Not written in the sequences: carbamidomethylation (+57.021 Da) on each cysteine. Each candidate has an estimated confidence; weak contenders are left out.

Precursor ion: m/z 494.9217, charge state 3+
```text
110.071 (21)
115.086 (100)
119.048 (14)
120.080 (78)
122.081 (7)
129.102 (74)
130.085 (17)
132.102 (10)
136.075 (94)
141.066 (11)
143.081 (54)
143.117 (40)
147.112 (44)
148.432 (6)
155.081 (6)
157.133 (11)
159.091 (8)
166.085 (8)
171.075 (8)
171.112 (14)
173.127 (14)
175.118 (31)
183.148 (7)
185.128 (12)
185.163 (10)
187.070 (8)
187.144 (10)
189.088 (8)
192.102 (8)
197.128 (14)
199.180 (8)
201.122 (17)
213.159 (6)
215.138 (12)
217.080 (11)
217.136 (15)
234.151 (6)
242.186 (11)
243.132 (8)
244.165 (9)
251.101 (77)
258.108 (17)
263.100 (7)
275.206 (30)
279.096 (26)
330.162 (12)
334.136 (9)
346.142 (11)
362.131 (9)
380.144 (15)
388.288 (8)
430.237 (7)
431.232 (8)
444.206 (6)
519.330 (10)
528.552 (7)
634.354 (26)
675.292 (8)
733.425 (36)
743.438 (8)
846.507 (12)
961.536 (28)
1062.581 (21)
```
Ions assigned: a2 (115.086), y1-18 (129.102), y1-17 (130.085), immonium Y (136.075), b2 (143.081), y1 (147.112), b3 (258.108), y2 (275.206), int TDI (330.162), int VDM (346.142), int DYT-18 (362.131), int DYT (380.144), y3 (388.288), y4 (519.330), y5 (634.354), y6 (733.425), y7 (846.507), y8 (961.536), y9 (1062.581)
Putative peptide: AADYTDIVDMIKK
Assignment confidence: confident
Elemental formula: C65H107N15O22S | Theoretical neutral mass: 1481.7436 Da | Error: -0.2 ppm | Explained intensity: 49% | Backbone bonds with an ion: 11 of 12 | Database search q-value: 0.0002 | Neutral mass: 1481.743 Da | Order not shown by the fragments: none

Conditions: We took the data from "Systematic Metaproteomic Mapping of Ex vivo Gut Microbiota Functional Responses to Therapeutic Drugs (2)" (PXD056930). Protease used: trypsin. Acquisition: HCD on Orbitrap Exploris 480.